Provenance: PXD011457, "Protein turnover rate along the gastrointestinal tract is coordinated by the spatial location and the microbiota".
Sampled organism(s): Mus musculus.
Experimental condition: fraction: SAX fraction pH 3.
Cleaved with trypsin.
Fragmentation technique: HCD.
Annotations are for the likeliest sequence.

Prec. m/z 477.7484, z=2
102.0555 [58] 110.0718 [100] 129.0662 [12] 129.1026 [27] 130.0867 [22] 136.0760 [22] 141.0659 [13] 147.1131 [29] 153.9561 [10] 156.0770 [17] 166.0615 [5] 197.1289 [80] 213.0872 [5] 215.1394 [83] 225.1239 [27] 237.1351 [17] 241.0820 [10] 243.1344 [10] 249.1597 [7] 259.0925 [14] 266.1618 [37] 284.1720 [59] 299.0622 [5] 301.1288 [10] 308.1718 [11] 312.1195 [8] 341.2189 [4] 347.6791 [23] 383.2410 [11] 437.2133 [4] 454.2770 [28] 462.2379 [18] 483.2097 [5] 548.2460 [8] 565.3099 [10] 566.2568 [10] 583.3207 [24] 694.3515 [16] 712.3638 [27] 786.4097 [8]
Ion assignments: y1 = 147.1131, y2 = 284.1720, y3 = 383.2410, y4 = 454.2770, y5 = 583.3207, y6 = 712.3638, b2 = 243.1344, y1-H2O = 129.1026, y1-NH3 = 130.0867, y2-H2O = 266.1618, y5-H2O = 565.3099, y6-H2O = 694.3515, y6-H2O²⁺ = 347.6791, b2-H2O = 225.1239, b4-H2O = 483.2097, a1 = 102.0555, a2 = 215.1394, internal VH = 237.1351, internal EE-H2O = 241.0820, internal EE = 259.0925, internal AVH = 308.1718, internal EAVH = 437.2133, imm(H) = 110.0718
Top candidate: ELEEAVHK
How sure: very high
Chemical formula: C41H67N11O15
Calculated monoisotopic mass: 953.4818 Da
Error: +0.5 ppm
Bond coverage: 6 of 7
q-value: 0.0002
From protein: GRIP and coiled-coil domain-containing protein 2 (Gcc2, Q8CHG3)
Residues: 154-161
Taxon: Mus musculus
Order not shown by the fragments: E1-L2